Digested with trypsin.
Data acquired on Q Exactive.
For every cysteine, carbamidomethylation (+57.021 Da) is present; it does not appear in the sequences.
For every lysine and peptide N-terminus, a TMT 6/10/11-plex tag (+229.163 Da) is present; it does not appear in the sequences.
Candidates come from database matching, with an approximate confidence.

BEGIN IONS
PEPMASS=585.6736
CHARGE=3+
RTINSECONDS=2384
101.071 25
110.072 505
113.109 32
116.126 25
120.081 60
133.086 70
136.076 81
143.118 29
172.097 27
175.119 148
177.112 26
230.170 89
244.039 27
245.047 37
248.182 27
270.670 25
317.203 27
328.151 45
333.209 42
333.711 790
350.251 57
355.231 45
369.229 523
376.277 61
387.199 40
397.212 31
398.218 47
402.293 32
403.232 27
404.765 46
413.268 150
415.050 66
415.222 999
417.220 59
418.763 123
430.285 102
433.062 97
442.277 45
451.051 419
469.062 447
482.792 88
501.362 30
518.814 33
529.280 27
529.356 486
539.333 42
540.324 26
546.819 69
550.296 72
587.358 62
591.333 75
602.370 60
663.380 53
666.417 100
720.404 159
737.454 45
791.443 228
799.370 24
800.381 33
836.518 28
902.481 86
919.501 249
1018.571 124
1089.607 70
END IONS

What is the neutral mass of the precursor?
(m/z − 1.00728) × 3 = 1753.999 Da.

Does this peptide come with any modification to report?
No, nothing to report.

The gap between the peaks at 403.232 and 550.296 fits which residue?
Delta = 147.064; match: phenylalanine (F) (residue mass 147.068).

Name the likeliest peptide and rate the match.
{"SIVHAVQAGIFVER": "confident, 99%"}

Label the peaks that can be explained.
175.119: y1, 403.232: y3, 550.296: y4, 663.380: y5, 720.404: y6, 791.443: y7, 919.501: y8, 1018.571: y9, 1089.607: y10, 317.203: b1, 430.285: b2, 529.356: b3, 666.417: b4, 333.711: b4^2, 737.454: b5, 369.229: b5^2, 836.518: b6, 418.763: b6^2, 482.792: b7^2, 546.819: b9^2, 902.481: y8-NH3, 402.293: a2, 501.362: a3, 101.071: imm(Q), 110.072: imm(H), 120.081: imm(F), 230.170: intact tag

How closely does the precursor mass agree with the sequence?
The theoretical value, m/z 585.6753, yields a relative error of -3.0 ppm.